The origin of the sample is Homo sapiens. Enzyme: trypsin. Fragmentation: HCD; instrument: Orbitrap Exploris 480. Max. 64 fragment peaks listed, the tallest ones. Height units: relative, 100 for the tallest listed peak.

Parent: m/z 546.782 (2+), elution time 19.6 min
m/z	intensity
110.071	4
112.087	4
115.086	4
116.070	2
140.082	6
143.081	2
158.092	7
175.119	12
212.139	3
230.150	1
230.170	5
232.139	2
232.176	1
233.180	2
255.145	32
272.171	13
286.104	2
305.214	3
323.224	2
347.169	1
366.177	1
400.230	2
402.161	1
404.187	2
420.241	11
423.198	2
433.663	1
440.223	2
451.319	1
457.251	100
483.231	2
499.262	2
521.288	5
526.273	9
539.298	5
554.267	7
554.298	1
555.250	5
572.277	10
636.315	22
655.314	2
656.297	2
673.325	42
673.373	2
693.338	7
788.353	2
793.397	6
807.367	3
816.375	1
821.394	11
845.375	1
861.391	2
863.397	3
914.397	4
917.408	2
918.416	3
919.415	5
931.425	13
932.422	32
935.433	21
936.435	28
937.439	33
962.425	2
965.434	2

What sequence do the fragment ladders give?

The precursor m/z of 546.782 at charge 2+ translates to a neutral mass of 1091.549 Da.

Reading the y ions from the C-terminus, with water plus a proton (19.018) as the start:
y1 175.119: +156.101 = R
y2 272.171: +97.052 = P
y3 400.230: +128.059 = Q
y4 457.251: +57.021 = G
y5 572.277: +115.026 = D
y6 673.325: +101.048 = T
End of the y ladder to MH+: 419.23 = D with the terminal +304.21

b ladder (N-terminus first), start = proton (1.007):
b1 420.241: +419.234 = D with the terminal +304.21
b2 521.288: +101.047 = T
b3 636.315: +115.027 = D
b4 693.338: +57.023 = G
b5 821.394: +128.056 = Q
Difference between MH+ less water and the last b ion: 253.15 = possibly P + R

The matching peptide is (+304.21)-DTDGQPR; 1091.553 Da is its calculated mass.

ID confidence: very strong, 99%
Fragment ions: 175.119 = y(1), 272.171 = y(2), 400.230 = y(3), 457.251 = y(4), 572.277 = y(5), 673.325 = y(6), 420.241 = b(1), 521.288 = b(2), 636.315 = b(3), 693.338 = b(4), 821.394 = b(5), 158.092 = y(1)-NH3, 255.145 = y(2)-NH3, 440.223 = y(4)-NH3, 554.267 = y(5)-H2O, 555.250 = y(5)-NH3, 655.314 = y(6)-H2O, 656.297 = y(6)-NH3, 793.397 = a(5), 402.161 = int. TDGQ, 112.087 = R-NH3 immonium, 305.214 = cleaved tag